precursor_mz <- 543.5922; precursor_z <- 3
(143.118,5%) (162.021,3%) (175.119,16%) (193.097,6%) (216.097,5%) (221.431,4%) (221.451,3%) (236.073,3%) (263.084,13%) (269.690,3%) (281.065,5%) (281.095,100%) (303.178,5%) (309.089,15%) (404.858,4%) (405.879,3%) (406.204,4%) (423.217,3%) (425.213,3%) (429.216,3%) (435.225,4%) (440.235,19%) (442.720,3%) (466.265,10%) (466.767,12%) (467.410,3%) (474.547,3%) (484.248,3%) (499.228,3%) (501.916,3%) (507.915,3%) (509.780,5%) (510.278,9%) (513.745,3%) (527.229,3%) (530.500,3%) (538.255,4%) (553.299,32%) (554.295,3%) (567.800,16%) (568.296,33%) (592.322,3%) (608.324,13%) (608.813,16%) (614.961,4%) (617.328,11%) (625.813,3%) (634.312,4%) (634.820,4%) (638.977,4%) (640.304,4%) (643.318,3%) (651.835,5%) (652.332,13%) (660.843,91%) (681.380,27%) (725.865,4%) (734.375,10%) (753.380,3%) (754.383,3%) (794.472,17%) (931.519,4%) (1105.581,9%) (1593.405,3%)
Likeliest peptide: C[+57.0215]FSQSSHLIQHQR selected as M+1
Conf.: 90%
Monoisotopic mass: 1626.7685 Da; Explained intensity: 58%; Bond coverage: 12 of 12; Measured neutral mass: 1627.755 Da (M+1 peak)
Peak assignments: [(175.119, "y1+"), (303.178, "y2+"), (440.235, "y3+"), (568.296, "y4+"), (681.380, "y5+"), (794.472, "y6+"), (931.519, "y7+"), (466.265, "y7++"), (509.780, "y8++"), (1105.581, "y9+"), (553.299, "y9++"), (617.328, "y10++"), (660.843, "y11++"), (734.375, "y12++"), (423.217, "y3-NH3+"), (608.324, "y10-H2O++"), (608.813, "y10-NH3++"), (651.835, "y11-H2O++"), (652.332, "y11-NH3++"), (725.865, "y12-NH3++"), (216.097, "internal SQ"), (425.213, "internal SSHL"), (466.767, "y7++ M+1"), (510.278, "y8++ M+1")]

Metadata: Sample from Homo sapiens. The sample: strain: NB4; material: cells; medium: RPMI-1640; method: label-free nanoLC-MS/MS, Q Exactive, Top10 HCD. Proteins were proteolysed with trypsin. The fragments were produced by HCD.